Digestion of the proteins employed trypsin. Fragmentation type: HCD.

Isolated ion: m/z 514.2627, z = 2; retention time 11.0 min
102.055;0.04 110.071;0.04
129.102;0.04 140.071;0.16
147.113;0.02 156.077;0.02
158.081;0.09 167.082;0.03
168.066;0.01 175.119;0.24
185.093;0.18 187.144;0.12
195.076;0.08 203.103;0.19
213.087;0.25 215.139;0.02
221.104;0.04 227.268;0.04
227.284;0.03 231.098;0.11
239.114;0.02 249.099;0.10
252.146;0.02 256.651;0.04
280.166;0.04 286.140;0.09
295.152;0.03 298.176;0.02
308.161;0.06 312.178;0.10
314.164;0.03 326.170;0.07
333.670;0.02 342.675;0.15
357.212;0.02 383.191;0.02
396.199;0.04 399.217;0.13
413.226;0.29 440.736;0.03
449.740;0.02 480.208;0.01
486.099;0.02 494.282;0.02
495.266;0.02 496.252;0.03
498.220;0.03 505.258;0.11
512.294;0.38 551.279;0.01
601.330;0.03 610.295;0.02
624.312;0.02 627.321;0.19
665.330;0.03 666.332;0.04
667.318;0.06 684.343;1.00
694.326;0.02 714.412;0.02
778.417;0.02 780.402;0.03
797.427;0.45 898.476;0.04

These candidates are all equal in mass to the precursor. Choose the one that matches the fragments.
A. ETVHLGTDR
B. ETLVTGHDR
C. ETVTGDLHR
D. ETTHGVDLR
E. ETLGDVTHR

Candidate E. b and y ions matched to peaks: 6 for A, 9 for B, 7 for C, 7 for D and 14 for E.

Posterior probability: 0.99
Peak assignments: y_1 (175.12) | y_2 (312.18) | y_3 (413.23) | y_4 (512.29) | y_4++ (256.65) | y_5 (627.32) | y_5++ (314.16) | y_6 (684.34) | y_6++ (342.68) | y_7 (797.43) | y_7++ (399.22) | y_8 (898.48) | y_8++ (449.74) | b_2 (231.10) | y_2-NH3 (295.15) | y_3-NH3 (396.20) | y_4-H2O (494.28) | y_4-NH3 (495.27) | y_5-NH3 (610.30) | y_6-H2O (666.33) | y_6-NH3 (667.32) | y_6-H2O++ (333.67) | y_7-NH3 (780.40) | y_8-H2O++ (440.74) | b_2-H2O (213.09) | b_3-H2O (326.17) | b_4-H2O (383.19) | b_5-H2O (498.22) | a_1 (102.06) | a_2 (203.10) | prec-H2O++ (505.26) | int. TL-CO (187.14) | int. TL (215.14) | int. TH-H2O (221.10) | int. TH (239.11) | int. LGD (286.14) | immonium H (110.07)